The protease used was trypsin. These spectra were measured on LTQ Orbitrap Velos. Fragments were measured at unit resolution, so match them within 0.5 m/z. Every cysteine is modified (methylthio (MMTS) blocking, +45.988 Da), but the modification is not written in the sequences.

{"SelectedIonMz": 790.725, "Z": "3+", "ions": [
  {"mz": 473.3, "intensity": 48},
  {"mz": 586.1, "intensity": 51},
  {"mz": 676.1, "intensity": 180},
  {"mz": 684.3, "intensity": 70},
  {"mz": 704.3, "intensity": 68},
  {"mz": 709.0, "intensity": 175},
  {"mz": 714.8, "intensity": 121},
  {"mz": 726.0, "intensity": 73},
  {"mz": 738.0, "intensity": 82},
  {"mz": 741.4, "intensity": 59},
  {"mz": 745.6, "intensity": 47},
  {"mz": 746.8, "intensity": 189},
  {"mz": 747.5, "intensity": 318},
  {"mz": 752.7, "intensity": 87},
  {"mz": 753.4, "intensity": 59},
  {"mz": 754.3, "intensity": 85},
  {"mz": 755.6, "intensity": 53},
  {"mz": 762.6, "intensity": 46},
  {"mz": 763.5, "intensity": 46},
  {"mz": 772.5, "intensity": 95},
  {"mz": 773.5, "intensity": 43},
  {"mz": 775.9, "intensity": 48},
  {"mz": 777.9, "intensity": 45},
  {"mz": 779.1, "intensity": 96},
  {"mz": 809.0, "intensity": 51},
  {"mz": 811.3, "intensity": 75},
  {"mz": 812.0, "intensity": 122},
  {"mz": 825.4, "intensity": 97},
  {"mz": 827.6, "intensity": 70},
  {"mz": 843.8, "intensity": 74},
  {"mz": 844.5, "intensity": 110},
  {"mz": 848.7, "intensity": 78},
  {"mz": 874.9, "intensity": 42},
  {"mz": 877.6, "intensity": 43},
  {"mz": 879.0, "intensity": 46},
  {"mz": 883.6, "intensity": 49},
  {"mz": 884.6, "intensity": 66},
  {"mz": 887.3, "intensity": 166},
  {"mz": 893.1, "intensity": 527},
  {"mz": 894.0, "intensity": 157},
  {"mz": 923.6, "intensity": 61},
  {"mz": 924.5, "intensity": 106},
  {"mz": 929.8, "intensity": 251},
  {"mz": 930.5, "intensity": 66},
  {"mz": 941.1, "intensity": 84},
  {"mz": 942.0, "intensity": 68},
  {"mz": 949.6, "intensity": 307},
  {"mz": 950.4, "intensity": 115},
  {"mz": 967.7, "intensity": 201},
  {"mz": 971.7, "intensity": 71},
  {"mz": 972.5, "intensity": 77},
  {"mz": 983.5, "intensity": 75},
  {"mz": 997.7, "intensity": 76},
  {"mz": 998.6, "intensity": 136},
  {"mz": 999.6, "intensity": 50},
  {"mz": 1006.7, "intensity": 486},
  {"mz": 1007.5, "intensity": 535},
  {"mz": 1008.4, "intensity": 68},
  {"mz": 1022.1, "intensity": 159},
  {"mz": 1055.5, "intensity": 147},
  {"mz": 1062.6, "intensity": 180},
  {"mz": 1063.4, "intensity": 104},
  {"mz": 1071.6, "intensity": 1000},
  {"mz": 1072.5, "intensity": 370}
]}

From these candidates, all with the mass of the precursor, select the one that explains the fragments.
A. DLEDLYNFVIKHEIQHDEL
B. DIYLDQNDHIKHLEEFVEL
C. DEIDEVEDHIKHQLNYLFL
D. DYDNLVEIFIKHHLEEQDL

The peptide is DLEDLYNFVIKHEIQHDEL (A). Number of matched b and y ions: 14 for A, 4 for B, 5 for C and 5 for D.

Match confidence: 0.99
Fragment ions: y17++ (1071.6), y14++ (893.1), y16++ (1006.7), b18+++ (747.5), y15++ (949.6), b15++ (929.8), b11++ (676.1), b17++ (1055.5), y17+++ (714.8), y18+++ (752.7), y6 (754.3), b13++ (809.0), b4 (473.3)